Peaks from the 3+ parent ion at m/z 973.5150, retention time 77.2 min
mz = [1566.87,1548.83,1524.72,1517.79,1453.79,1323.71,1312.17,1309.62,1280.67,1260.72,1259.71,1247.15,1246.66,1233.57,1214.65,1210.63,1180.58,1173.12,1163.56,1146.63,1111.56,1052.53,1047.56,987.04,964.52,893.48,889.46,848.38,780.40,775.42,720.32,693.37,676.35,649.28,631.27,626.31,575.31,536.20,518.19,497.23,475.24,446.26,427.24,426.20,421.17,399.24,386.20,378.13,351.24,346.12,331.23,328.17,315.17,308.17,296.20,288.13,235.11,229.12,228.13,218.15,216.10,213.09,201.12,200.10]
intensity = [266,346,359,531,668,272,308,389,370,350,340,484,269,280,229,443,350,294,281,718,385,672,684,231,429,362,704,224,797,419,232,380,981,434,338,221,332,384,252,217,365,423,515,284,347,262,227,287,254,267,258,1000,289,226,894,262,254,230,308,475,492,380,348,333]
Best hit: VPVMFSADVATGLIGHLVM(+15.99)AISGANLYR
Chance of being right: 90%
Mods: oxidation on M19 | Elemental formula: C131H212N34O37S2 | Calculated monoisotopic mass: 2917.5194 Da | Mass error: +1.3 ppm | Explained intensity: 50% | Cleavages seen: 12 of 27 | From protein: Protein PmbA (Protein TldE) (pmbA, B6EM96) | Protein positions: 241-268 | Species: Aliivibrio salmonicida
Peaks accounted for: 693.37 [y_6] | 780.40 [y_7] | 893.48 [y_8] | 964.52 [y_9] | 1111.56 [y_10] | 1210.63 [y_11] | 1323.71 [y_12] | 1517.79 [y_14] | 987.04 [y_19^2+] | 1173.12 [y_23^2+] | 1246.66 [y_24^2+] | 1312.17 [y_25^2+] | 296.20 [b_3] | 427.24 [b_4] | 1047.56 [y_10-CH4SO] | 1146.63 [y_11-CH4SO] | 1259.71 [y_12-CH4SO] | 1453.79 [y_14-CH4SO] | 1566.87 [y_15-CH4SO] | 1214.65 [y_24-CH4SO^2+] | 399.24 [a_4] | 216.10 [int. SGA] | 308.17 [int. IGH] | 328.17 [int. PVM] | 421.17 [int. FSAD] | 475.24 [int. PVMF] | 1247.15 [y_24^2+ iso1] | 1260.72 [y_12-CH4SO iso1]

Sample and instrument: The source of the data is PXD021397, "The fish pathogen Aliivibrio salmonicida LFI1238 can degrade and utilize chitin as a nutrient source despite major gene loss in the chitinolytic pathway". This sample is of Aliivibrio salmonicida LFI1238 origin. Sample conditions: strain: LFI1238; medium: minimal medium with 1% beta-chitin as sole carbon source; time: mid-exponential phase. Protease for the digest: trypsin. The measurements used Q Exactive as the mass spectrometer and HCD for fragmentation.